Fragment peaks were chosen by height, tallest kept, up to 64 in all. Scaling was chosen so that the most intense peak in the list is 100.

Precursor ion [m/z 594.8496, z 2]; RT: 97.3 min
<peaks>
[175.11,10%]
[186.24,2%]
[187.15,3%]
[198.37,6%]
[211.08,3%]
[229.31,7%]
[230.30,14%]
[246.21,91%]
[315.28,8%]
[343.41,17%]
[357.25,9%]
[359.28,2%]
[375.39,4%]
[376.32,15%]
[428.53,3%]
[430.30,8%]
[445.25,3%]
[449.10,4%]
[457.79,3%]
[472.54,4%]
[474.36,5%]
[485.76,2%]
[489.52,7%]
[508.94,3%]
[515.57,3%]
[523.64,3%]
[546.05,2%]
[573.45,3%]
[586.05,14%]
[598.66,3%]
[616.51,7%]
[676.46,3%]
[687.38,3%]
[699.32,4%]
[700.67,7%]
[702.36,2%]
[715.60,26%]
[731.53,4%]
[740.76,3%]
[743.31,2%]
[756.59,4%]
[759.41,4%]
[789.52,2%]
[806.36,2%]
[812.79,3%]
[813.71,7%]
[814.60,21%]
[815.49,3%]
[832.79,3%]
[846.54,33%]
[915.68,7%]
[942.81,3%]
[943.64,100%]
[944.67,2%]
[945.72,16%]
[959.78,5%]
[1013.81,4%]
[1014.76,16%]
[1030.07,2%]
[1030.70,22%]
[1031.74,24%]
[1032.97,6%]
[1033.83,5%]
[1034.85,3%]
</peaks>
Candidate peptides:
1. (+229.16)-LSWVVEAR (prob. 99%)
PTMs: a TMT 6/10/11-plex tag on the N-terminus; Backbone bonds with an ion: 7 of 7; Protein: NADPH--cytochrome P450 reductase (Por, P37040); Position in protein: 417-424; Species: Mus musculus; Precursor neutral mass: 1187.685 Da; Termini: one end was not made by the enzyme; Stretches of unproven order: none
Matched peaks:
* 175.11 = y1 +R
* 246.21 = y2 +A
* 375.39 = y3 +E
* 474.36 = y4 +V
* 573.45 = y5 +V
* 759.41 = y6 +W
* 846.54 = y7 +S
* 343.41 = b1 +(+229.16)-L
* 430.30 = b2 +S
* 616.51 = b3 +W
* 715.60 = b4 +V
* 814.60 = b5 +V
* 943.64 = b6 +E
* 1014.76 = b7 +A
* 357.25 = y3-H2O
* 315.28 = a1
* 915.68 = a6
* 586.05 = precursor-H2O^2+
* 815.49 = b5 isotope
* 944.67 = b6 isotope

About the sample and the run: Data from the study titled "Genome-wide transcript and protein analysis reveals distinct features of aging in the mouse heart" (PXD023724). Sampled organism(s): Mus musculus. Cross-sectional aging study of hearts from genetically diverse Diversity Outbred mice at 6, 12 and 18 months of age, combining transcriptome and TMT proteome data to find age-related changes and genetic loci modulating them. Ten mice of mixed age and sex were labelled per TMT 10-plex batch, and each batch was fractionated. Sample details: strain: Diversity Outbred; material: heart; mixed in run: 10 mice of ages 6, 12 and 18 months, both sexes. The protease used was trypsin. Run on Orbitrap Fusion, fragmented with CID. Fragment m/z values are accurate only to about 0.5.